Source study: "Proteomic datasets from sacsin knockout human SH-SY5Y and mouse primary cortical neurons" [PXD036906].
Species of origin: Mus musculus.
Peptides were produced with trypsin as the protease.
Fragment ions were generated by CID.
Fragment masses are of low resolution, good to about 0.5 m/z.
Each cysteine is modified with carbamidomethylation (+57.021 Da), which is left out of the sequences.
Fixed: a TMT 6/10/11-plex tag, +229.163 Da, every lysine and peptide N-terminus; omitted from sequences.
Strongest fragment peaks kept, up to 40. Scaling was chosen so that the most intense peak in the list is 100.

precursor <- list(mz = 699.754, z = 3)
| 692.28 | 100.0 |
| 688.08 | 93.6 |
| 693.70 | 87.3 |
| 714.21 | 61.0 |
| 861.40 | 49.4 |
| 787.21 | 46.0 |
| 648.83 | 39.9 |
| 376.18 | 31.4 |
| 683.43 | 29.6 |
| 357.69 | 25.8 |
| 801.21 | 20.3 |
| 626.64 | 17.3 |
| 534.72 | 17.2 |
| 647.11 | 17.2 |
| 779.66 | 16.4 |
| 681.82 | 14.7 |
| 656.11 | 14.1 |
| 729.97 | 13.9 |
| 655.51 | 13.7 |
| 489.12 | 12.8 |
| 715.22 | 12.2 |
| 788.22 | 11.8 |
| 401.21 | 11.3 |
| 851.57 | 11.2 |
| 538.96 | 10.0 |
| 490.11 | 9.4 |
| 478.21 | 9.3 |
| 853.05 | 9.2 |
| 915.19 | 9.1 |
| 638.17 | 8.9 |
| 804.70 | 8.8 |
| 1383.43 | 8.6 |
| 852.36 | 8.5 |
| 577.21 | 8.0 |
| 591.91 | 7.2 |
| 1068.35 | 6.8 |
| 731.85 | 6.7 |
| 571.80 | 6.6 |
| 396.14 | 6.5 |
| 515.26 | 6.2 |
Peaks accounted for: 376.18 [y1] | 489.12 [y2] | 714.21 [y4] | 357.69 [y4++] | 801.21 [y5] | 401.21 [y5++] | 915.19 [y6] | 515.26 [y7++] | 571.80 [y8++] | 655.51 [y10++] | 577.21 [b3] | 787.21 [b5] | 1068.35 [b8] | 534.72 [b8++] | 591.91 [b9++] | 648.83 [b10++] | 1383.43 [b11] | 692.28 [b11++] | 804.70 [b13++] | 683.43 [b11-H2O++] | 731.85 [b12-H2O++] | 478.21 [b7++ or b2] | 647.11 [y10-NH3++ or y10-H2O++] | 861.40 [b14++ or y14++] | 693.70 [p-H2O+++] | 715.22 [y4 isotope] | 788.22 [b5 isotope]
Call: FTVPIPALNNSPQLK
Estimated probability: 0.99
Other candidates: none
Modified residues: only the fixed ones | Formula: C92[13C]8H163N21[15N]2O25 | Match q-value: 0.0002 | Neutral mass: 2096.240 Da